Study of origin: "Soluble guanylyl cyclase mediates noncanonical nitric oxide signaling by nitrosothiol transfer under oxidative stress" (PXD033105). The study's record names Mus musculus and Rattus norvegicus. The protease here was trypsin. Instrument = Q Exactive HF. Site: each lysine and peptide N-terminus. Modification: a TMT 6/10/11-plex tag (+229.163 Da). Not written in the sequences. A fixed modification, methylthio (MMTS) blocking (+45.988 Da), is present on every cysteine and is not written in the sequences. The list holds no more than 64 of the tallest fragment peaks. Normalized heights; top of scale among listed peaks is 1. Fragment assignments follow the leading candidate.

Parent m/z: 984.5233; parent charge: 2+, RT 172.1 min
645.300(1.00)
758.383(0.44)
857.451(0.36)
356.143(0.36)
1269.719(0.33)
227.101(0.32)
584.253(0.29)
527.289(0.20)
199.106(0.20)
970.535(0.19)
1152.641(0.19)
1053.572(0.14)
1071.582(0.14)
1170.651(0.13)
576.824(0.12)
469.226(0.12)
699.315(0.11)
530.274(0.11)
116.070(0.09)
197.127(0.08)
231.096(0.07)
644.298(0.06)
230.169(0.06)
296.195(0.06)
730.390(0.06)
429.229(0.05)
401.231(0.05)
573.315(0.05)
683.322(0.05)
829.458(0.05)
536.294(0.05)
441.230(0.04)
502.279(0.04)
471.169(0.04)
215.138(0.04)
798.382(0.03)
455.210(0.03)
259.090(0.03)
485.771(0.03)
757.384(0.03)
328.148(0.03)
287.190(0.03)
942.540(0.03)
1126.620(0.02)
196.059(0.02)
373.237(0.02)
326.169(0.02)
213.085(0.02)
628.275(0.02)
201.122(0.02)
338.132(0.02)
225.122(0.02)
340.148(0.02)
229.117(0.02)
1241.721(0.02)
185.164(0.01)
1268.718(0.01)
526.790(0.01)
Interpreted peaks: b4 at 645.300, b5 at 758.383, b6 at 857.451, internal PEE at 356.143, b10 at 1269.719, internal PE at 227.101, y5-H2O at 584.253, internal PE-CO at 199.106, b7 at 970.535, b9-H2O at 1152.641, b8-H2O at 1053.572, b8 at 1071.582, b9 at 1170.651, internal PEEI at 469.226, y6 at 699.315, b3 at 530.274, y1 at 116.070, internal VP at 197.127, y2 at 231.096, intact tag at 230.169, internal VVP at 296.195, a5 at 730.390, b2 at 401.231, a6 at 829.458, a3 at 502.279, internal IT at 215.138, y7 at 798.382, y4-H2O at 455.210, internal EE at 259.090, b1 at 287.190, a7 at 942.540, a2 at 373.237, y3-H2O at 326.169, y2-H2O at 213.085, b4-NH3 at 628.275, internal TV at 201.122, internal PEE-H2O at 338.132, internal DI at 229.117, a10 at 1241.721
Possible sequences:
1) GNEDIVITVVPEEIDP (90%)
Molecular formula: C84[13C]4H143N18[15N]O31; Calculated mass: 1967.0302 Da; Intensity explained: 86%; Organism: Rattus norvegicus; Observed mass: 1967.032 Da; Stretches of unproven order: P11-I14